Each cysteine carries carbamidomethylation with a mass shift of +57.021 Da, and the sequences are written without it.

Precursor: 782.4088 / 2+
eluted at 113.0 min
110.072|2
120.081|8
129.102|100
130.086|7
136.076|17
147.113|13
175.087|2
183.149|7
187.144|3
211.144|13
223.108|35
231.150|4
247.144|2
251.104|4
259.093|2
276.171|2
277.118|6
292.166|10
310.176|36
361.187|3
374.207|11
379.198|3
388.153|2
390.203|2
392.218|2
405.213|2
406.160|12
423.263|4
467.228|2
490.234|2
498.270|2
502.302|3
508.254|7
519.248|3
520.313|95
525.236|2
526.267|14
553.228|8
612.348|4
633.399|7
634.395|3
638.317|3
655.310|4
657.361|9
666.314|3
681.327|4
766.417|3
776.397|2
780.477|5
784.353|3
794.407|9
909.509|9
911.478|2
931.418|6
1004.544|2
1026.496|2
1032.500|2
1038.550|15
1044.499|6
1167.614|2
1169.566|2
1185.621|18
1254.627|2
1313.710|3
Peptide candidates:
1. SYKFEEFIPLYK, probability 99%
Mods: none | Error: +0.6 ppm | Matched intensity: 89% | Protein match: Sulfhydryl light chain (DPMN_131755, A0A9D4JBG8) | Protein positions: 63-74 | Measured neutral mass: 1562.803 Da
Assignments: {"147.113": "y1", "310.176": "y2", "423.263": "y3", "520.313": "y4", "633.399": "y5", "909.509": "y7", "1038.550": "y8", "1185.621": "y9", "1313.710": "y10", "657.361": "y10(2+)", "251.104": "b2", "379.198": "b3", "526.267": "b4", "655.310": "b5", "784.353": "b6", "931.418": "b7", "1044.499": "b8", "1254.627": "b10", "129.102": "y1-H2O", "130.086": "y1-NH3", "292.166": "y2-H2O", "502.302": "y4-H2O", "1167.614": "y9-H2O", "361.187": "b3-H2O", "508.254": "b4-H2O", "1026.496": "b8-H2O", "223.108": "a2", "498.270": "a4", "183.149": "internal IP-CO", "211.144": "internal IP", "259.093": "internal EE", "276.171": "internal KF", "277.118": "internal FE", "374.207": "internal PLY", "388.153": "internal FEE-H2O", "390.203": "internal EFI", "405.213": "internal KFE", "406.160": "internal FEE", "519.248": "internal EEFI", "553.228": "internal FEEF", "120.081": "immonium F", "136.076": "immonium Y"}

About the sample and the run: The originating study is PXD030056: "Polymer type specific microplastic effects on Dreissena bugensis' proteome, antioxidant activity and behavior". The sample comes from Dreissena rostriformis bugensis. The protease here was trypsin. The spectra were recorded on Q Exactive HF-X.